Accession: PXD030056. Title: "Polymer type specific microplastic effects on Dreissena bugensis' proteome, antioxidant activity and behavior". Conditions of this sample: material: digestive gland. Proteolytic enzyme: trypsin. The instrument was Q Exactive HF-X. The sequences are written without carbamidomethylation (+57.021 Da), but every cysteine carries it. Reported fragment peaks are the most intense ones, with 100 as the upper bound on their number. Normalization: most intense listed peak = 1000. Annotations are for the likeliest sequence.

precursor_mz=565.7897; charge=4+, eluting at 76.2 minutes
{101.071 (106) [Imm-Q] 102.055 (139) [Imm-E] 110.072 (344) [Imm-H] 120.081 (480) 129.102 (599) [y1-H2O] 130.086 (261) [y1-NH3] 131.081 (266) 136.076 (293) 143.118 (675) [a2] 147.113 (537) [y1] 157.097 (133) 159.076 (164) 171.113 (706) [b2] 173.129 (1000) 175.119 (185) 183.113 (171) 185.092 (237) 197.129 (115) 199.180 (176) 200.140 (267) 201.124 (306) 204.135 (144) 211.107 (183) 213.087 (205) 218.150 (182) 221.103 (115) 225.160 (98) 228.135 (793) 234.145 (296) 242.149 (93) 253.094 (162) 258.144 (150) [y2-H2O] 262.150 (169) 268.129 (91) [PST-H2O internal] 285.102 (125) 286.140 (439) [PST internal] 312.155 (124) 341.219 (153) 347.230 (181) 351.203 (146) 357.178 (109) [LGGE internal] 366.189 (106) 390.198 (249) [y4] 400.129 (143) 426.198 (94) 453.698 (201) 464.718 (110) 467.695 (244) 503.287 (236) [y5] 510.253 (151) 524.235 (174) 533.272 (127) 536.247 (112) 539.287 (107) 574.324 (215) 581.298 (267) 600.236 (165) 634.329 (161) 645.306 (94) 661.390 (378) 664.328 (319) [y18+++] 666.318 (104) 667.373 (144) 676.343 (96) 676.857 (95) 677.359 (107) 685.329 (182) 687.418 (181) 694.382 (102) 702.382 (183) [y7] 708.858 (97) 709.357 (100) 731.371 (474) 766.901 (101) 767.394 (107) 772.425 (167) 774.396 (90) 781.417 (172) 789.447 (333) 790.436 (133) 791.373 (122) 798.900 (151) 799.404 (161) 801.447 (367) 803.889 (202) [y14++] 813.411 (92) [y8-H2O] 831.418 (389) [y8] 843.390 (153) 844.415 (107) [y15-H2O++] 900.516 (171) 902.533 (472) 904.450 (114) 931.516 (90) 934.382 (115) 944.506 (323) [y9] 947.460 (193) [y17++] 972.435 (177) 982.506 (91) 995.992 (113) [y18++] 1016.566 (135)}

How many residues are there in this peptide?
A total of 21 residues.

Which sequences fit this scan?
1. VAVPSTVHCDHLIEAQLGGEK | 99%
Probably co-isolated: LNLQNTVLSK (2+, m/z 565.33): b2 228.135, y2 234.145, b3 341.219, y3 347.230, y6 661.390, y7 789.447, y8 902.533